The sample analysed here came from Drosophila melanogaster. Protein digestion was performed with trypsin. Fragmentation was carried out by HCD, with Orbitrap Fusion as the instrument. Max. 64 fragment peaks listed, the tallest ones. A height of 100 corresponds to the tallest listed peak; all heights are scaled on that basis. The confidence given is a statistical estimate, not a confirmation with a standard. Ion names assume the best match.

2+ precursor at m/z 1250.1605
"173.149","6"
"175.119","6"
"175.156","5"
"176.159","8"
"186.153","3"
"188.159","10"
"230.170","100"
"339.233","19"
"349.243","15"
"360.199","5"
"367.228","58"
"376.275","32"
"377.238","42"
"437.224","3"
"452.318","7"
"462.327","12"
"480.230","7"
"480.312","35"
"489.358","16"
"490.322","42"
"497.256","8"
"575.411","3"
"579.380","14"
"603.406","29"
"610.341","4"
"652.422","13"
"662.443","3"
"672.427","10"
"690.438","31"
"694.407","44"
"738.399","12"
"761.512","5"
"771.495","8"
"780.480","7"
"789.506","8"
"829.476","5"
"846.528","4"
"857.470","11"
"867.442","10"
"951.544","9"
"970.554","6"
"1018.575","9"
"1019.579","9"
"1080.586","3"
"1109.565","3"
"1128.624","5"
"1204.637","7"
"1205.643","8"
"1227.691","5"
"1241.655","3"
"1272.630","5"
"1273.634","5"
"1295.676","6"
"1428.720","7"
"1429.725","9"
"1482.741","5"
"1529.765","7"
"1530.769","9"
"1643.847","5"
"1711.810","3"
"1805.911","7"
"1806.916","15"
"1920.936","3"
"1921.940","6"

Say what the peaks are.
376.28 (y1); 489.36 (y2); 652.42 (y3); 780.48 (y4); 951.54 (y6); 1080.59 (y7); 1295.68 (y9); 377.24 (b1); 490.32 (b2); 603.41 (b3); 690.44 (b4); 789.51 (b5); 846.53 (b6); 1018.58 (b8); 1204.64 (b10); 672.43 (b4-H2O); 771.50 (b5-H2O); 1530.77 (b13-H2O); 349.24 (a1); 462.33 (a2); 575.41 (a3); 662.44 (a4); 761.51 (a5); 1241.66 (precursor-NH3^2+); 230.17 (intact tag); 1019.58 (b8 isotope); 1205.64 (b10 isotope)

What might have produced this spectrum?
(+229.16)-FLLSVGGDADTNEGNQYIK(+229.16), 0.99

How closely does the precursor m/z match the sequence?
The deviation from the calculated m/z of 1250.1602 is +0.2 ppm.